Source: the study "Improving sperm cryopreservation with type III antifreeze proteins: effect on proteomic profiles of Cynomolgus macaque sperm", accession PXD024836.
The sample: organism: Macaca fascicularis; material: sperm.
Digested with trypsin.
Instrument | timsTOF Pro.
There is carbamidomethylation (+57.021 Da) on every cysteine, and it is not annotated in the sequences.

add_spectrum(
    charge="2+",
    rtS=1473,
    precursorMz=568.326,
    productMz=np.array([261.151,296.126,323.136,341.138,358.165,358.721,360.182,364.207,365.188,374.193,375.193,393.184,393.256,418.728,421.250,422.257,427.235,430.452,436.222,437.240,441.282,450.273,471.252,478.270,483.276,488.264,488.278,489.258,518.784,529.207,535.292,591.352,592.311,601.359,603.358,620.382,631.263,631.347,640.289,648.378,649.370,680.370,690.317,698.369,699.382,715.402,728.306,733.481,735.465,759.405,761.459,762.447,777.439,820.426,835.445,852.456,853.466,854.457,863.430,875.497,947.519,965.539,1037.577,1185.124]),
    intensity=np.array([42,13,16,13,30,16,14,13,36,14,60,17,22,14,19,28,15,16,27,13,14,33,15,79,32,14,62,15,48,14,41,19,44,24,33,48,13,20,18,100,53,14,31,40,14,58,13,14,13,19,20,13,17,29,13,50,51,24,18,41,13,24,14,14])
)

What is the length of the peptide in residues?
Residue count: 10.

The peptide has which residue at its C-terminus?
K (lysine).

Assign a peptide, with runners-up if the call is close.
{"VALHNLINNK": 0.99}

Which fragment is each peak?
* 648.378 = b6
* 478.270 = internal LHNL
* 488.278 = y4
* 375.193 = y3
* 715.402 = y6
* 853.466 = y7 isotope
* 852.456 = y7
* 518.784 = y9(2+)
* 620.382 = a6
* 261.151 = y2
* 535.292 = b5
* 875.497 = b8
* 698.369 = y6-17
* 365.188 = internal LHN
* 483.276 = y8(2+)
* 358.165 = y3-17
* 436.222 = internal ALHN
* 601.359 = y5
* 965.539 = y8
* 393.256 = a4
* 761.459 = b7
* 631.347 = b6-17
* 421.250 = b4
* 471.252 = y4-17